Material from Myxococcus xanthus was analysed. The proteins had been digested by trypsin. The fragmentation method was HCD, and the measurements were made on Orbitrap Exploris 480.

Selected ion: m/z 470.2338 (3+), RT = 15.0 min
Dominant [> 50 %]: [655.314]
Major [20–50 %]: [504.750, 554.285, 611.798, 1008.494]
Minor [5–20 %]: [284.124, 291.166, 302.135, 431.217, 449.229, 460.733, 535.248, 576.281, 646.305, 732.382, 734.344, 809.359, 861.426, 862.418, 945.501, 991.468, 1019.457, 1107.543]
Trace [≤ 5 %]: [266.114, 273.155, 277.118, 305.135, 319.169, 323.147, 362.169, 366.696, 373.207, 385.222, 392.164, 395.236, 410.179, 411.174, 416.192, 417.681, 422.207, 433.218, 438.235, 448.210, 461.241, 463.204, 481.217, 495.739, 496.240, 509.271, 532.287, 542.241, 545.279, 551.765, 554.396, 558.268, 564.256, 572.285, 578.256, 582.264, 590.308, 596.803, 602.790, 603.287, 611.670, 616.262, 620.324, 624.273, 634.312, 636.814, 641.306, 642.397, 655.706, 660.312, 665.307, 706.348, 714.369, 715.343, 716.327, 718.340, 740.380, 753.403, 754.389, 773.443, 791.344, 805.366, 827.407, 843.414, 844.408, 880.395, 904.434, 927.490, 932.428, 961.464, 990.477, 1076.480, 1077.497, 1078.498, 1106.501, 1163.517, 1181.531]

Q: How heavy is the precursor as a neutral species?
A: Mass (neutral) 1407.680 Da, computed as (m/z − 1.00728) × 3.

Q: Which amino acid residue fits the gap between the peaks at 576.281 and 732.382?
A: Subtraction gives 156.101, which matches the residue mass of arginine (R) (156.101).

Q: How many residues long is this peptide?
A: 13 residues in total.

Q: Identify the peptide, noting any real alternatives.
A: VSDVFERPGMSGK (very strong)

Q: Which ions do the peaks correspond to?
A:
mz,ion
291.166,y3
422.207,y4
576.281,y6
732.382,y7
366.696,y7++
861.426,y8
431.217,y8++
1008.494,y9
504.750,y9++
554.285,y10++
611.798,y11++
655.314,y12++
302.135,b3
603.287,b11++
273.155,y3-H2O
558.268,y6-H2O
714.369,y7-H2O
843.414,y8-H2O
990.477,y9-H2O
991.468,y9-NH3
496.240,y9-NH3++
545.279,y10-H2O++
602.790,y11-H2O++
646.305,y12-H2O++
284.124,b3-H2O
277.118,internal FE
362.169,internal DVF
433.218,internal FER
532.287,internal VFER